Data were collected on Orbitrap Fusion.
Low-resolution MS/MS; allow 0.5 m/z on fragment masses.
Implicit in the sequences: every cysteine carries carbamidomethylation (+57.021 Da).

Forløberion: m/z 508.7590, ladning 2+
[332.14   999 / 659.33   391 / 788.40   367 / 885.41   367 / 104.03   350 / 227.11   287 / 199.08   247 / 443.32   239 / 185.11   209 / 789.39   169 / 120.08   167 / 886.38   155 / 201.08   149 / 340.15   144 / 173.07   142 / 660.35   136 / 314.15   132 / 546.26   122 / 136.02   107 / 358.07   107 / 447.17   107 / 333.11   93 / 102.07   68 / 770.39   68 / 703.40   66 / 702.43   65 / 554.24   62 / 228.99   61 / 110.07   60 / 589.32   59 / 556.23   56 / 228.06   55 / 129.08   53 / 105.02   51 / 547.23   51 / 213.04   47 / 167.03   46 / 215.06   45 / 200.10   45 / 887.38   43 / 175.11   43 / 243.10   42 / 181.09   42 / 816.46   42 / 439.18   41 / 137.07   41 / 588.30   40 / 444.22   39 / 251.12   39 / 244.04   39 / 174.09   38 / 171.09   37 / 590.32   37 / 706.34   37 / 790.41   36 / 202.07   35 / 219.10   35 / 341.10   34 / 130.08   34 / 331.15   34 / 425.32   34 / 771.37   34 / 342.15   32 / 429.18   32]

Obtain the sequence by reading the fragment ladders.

The precursor at m/z 508.7590, charge 2+, has a neutral mass of 1015.503 Da.

The y-ion series, read from the C-terminus, with a start of 19.018 (water plus a proton):
y? 185.11: +166.09 = residues left unassigned
y? 332.14: +147.03 = F
y? 447.17: +115.03 = D
y? 546.26: +99.09 = V
y? 659.33: +113.07 = L/I
y? 788.40: +129.07 = E
y? 885.41: +97.01 = P
Beyond the last y ion, up to the whole peptide (MH+): 131.10 = M

b ladder, read from the N-terminal end, beginning with a proton (1.007):
b2 228.99: +227.98 = tentatively D + L/I, or E + V, or M + P, or N + N, order unknown
b3 358.07: +129.08 = E

The steps fix MPELVDF{166.09}, where a mass stands for residues that they leave open. L is written for L/I.

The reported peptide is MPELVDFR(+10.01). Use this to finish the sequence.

R(+10.01) accounts for the 166.09 gap (calc. 166.109).
Total: 1015.504 Da calculated, 1015.503 Da from the precursor.

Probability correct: 0.99
Annotated peaks: immonium F at 120.08 | y1-H2O at 167.03 | y1 at 185.11 | a2 at 201.08 | b2 at 228.99 | y2-H2O at 314.15 | y2 at 332.14 | b3-H2O at 340.15 | b3 at 358.07 | y3-H2O at 429.18 | y7^2 at 443.32 | y3 at 447.17 | y4 at 546.26 | y4 isotope at 547.23 | y5 at 659.33 | y5 isotope at 660.35 | y6-H2O at 770.39 | y6 at 788.40 | y6 isotope at 789.39 | y7 at 885.41 | y7 isotope at 886.38